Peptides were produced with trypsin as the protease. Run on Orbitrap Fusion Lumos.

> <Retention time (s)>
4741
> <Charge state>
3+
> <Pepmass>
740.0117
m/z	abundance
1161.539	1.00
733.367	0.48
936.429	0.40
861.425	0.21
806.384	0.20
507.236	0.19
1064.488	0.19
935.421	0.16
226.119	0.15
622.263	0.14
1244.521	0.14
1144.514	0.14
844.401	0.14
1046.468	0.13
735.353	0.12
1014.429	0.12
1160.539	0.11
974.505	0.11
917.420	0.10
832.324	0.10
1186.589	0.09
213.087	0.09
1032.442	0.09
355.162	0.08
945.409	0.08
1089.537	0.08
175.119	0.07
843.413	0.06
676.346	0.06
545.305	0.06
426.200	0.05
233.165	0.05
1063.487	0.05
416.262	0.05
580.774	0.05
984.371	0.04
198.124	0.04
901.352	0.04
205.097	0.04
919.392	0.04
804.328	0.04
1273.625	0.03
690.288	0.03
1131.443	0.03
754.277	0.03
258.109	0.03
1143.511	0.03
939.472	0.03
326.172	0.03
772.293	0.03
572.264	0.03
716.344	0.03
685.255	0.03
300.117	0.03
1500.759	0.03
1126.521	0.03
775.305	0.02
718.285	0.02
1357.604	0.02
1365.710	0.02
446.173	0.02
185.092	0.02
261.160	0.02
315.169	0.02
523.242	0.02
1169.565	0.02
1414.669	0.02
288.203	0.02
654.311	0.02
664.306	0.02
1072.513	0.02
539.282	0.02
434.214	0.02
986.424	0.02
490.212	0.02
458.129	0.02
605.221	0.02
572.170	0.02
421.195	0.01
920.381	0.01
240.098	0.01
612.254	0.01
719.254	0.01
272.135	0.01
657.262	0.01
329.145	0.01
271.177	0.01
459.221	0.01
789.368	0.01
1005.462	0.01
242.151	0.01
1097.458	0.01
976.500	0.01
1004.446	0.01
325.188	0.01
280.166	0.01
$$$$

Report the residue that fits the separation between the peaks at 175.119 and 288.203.
A difference of 113.084 is observed; it matches leucine or isoleucine (L/I), residue mass 113.084.

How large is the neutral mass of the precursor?
Evaluating 3 × (m/z − 1.00728) gives 2217.013 Da.

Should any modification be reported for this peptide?
Yes, the peptide carries carbamidomethylation on C3 and carbamidomethylation on C4.

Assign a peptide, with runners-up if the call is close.
1. IFC[Carbamidomethyl]C[Carbamidomethyl]HGGLSPDLQGMEQIR - 99%

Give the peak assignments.
733.367 is y6, 861.425 is y7, 1244.521 is b11, 844.401 is y7-NH3, 1014.429 is b9-H2O, 974.505 is y8, 832.324 is b7, 1186.589 is y10, 1032.442 is b9, 945.409 is b8, 1089.537 is y9, 175.119 is y1, 843.413 is y7-H2O, 676.346 is y5, 545.305 is y4, 233.165 is a2, 416.262 is y3, 804.328 is a7, 1273.625 is y11, 690.288 is a5, 326.172 is int PDL, 716.344 is y6-NH3, 300.117 is int SPD, 1500.759 is y14, 775.305 is b6, 718.285 is b5, 1357.604 is b12, 446.173 is int QGME, 261.160 is b2, 315.169 is int GGLS, 1169.565 is y10-NH3, 288.203 is y2, 1072.513 is y9-NH3, 458.129 is int C[Carbamidomethyl]C[Carbamidomethyl]H, 421.195 is b3, 271.177 is y2-NH3, 1004.446 is a9
Looks chimeric with: FGIPQEAIDSMNR (2+), giving 205.097 is b2, 507.236 is y4, 622.263 is y5, 806.384 is y7, 935.421 is y8, 1063.487 is y9, 1160.539 is y10